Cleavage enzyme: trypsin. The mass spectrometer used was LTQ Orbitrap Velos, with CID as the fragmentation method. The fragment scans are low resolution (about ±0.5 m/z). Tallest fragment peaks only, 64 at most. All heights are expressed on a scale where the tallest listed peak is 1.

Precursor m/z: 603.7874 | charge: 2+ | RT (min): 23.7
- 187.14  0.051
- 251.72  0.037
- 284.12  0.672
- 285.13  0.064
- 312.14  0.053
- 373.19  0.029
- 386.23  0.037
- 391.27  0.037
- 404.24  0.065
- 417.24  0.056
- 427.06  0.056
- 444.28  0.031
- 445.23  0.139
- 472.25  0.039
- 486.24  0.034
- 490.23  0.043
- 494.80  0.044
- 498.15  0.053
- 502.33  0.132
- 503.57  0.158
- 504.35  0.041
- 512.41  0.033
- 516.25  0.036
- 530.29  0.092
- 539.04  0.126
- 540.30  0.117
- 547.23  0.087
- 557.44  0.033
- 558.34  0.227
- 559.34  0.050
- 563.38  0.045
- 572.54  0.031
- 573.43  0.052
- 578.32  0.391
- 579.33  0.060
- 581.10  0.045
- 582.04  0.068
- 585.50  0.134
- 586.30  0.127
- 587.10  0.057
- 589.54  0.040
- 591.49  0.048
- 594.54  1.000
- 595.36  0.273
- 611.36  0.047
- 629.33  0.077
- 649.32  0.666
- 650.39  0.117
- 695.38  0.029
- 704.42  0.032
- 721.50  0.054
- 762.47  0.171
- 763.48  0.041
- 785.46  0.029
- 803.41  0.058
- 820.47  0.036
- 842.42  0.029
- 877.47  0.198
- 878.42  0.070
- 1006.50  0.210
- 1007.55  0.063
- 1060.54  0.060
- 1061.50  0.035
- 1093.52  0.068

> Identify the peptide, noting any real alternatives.
LSEDIAC(pam)EQK, probability 99%

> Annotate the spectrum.
- 594.54: precursor-H2O++
- 649.32: y5
- 578.32: y4
- 558.34: b5
- 1006.50: y8
- 877.47: y7
- 762.47: y6
- 445.23: b4
- 650.39: y5 isotope
- 540.30: b5-H2O
- 530.29: a5
- 547.23: y9++
- 629.33: b6
- 878.42: y7 isotope
- 1093.52: y9
- 404.24: y3
- 1007.55: y8 isotope
- 579.33: y4 isotope
- 1060.54: b9
- 803.41: b7
- 417.24: a4
- 312.14: b3-H2O
- 559.34: b5 isotope
- 611.36: b6-H2O
- 763.48: y6 isotope
- 386.23: y3-H2O
- 1061.50: b9 isotope
- 785.46: b7-H2O

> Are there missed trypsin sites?
It has none.

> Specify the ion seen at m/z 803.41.
The ion b7 accounts for m/z 803.41: the first 7 residues (LSEDIAC), charge 1+.